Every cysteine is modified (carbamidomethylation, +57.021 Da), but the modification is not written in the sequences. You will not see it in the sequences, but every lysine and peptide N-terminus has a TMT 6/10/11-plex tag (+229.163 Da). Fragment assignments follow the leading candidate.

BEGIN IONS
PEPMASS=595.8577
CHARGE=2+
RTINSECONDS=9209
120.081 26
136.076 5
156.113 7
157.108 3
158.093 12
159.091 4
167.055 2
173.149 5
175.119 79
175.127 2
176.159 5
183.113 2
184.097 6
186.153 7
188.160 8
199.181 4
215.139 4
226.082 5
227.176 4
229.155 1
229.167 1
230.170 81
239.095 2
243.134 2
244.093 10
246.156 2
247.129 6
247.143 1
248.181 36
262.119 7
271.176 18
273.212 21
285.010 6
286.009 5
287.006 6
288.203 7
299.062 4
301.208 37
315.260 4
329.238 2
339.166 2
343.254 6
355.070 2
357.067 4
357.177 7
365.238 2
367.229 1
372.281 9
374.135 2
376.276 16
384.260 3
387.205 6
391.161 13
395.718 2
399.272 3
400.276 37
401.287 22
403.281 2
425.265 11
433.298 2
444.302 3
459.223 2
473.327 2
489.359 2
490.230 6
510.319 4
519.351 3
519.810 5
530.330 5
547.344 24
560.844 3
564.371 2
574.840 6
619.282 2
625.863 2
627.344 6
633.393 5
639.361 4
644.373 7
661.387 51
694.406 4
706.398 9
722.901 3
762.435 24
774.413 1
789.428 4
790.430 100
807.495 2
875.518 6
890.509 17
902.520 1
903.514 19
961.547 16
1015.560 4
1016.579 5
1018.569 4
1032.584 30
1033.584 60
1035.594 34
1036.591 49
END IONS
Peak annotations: 175.119 y1+, 288.203 y2+, 401.287 y3+, 530.330 y4+, 644.373 y5+, 890.509 y7+, 301.208 b1+, 400.276 b2+, 547.344 b3+, 661.387 b4+, 790.430 b5+, 903.514 b6+, 157.108 y1-H2O+, 158.093 y1-NH3+, 271.176 y2-NH3+, 384.260 y3-NH3+, 627.344 y5-NH3+, 774.413 y6-NH3+, 273.212 a1+, 372.281 a2+, 519.351 a3+, 633.393 a4+, 762.435 a5+, 875.518 a6+, 199.181 IL-CO internal, 215.139 EI-CO internal, 226.082 NE-H2O internal, 227.176 IL internal, 243.134 EI internal, 244.093 NE internal, 247.143 VF internal, 262.119 FN internal, 339.166 NEI-H2O internal, 357.177 NEI internal, 391.161 FNE internal, 490.230 VFNE internal, 120.081 F immonium, 230.170 whole tag
Assignment: AVFNEILR [high, 99%]
Elemental formula: C52[13C]4H92N13[15N]O14 | Calculated monoisotopic mass: 1189.7022 Da | Error: -1.1 ppm | Explained intensity: 61% | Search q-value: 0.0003 | Measured neutral mass: 1189.701 Da | Residues the ladder does not order: none

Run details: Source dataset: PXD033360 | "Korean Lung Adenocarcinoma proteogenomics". Species sampled: Homo sapiens. Sample conditions: material: lung tissue; clinical group: never-smoker lung adenocarcinoma without EGFR or ALK alteration; extract: tryptic peptides, high-pH reversed-phase fraction, global proteome; fraction: 15. The digestion used trypsin. The spectra come from Q Exactive, and fragmentation was by HCD.